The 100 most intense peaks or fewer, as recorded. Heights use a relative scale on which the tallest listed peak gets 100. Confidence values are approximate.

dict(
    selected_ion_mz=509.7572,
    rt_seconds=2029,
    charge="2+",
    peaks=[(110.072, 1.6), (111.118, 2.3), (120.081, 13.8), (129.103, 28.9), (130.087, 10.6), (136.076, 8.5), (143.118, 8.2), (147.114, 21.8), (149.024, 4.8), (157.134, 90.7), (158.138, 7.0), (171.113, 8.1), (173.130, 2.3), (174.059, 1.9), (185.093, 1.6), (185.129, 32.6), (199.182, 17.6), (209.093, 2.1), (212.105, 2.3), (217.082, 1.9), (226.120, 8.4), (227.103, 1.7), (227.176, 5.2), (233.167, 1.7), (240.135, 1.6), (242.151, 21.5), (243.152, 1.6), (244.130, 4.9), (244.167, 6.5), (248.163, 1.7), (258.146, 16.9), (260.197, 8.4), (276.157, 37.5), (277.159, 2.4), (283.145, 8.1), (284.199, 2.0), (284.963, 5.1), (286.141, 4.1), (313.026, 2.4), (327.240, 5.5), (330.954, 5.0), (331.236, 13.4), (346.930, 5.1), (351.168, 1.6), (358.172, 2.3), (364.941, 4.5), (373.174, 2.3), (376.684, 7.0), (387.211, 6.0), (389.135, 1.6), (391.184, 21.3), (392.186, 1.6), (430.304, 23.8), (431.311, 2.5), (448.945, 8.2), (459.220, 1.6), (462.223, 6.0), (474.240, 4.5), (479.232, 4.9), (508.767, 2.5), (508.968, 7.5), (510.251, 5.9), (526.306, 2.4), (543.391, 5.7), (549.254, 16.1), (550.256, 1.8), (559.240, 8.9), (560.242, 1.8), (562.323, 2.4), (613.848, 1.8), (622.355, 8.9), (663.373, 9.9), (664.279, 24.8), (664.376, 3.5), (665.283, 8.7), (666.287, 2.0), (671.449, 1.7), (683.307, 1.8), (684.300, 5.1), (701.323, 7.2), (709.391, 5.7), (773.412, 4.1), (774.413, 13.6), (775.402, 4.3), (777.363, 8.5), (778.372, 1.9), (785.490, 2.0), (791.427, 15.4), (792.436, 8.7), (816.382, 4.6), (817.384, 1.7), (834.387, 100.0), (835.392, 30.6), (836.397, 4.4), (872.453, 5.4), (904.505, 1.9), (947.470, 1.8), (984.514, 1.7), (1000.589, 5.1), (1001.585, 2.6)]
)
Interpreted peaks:
- 147.114: y1
- 276.157: y2
- 391.184: y3
- 462.223: y4
- 549.254: y5
- 664.279: y6
- 777.363: y7
- 834.387: y8
- 947.470: y9
- 474.240: y9++
- 185.129: b2
- 242.151: b3
- 129.103: y1-H2O
- 130.087: y1-NH3
- 258.146: y2-H2O
- 373.174: y3-H2O
- 816.382: y8-H2O
- 157.134: a2
- 143.118: int(LG-CO)
- 171.113: int(LG)
- 284.199: int(LGL)
- 286.141: int(GLD)
- 389.135: int(DSAN(+0.98))
- 158.138: a2 isotope
- 243.152: b3 isotope
- 277.159: y2 isotope
- 392.186: y3 isotope
- 550.256: y5 isotope
- 665.283: y6 isotope
- 666.287: y6 2nd isotope
- 778.372: y7 isotope
- 817.384: y8-H2O isotope
- 835.392: y8 isotope
- 836.397: y8 2nd isotope
Candidate: ALGLDSAN(+0.98)EK (confidence 0.99)
Calculated mass: 1017.4979 Da | Precursor mass error: +2.0 ppm | Intensity explained: 60% | Bonds covered: 9 of 9 | Measured neutral mass: 1017.500 Da | Residues the ladder does not order: none

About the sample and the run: The material is from Homo sapiens. Proteolysis: trypsin. The fragments were produced by HCD.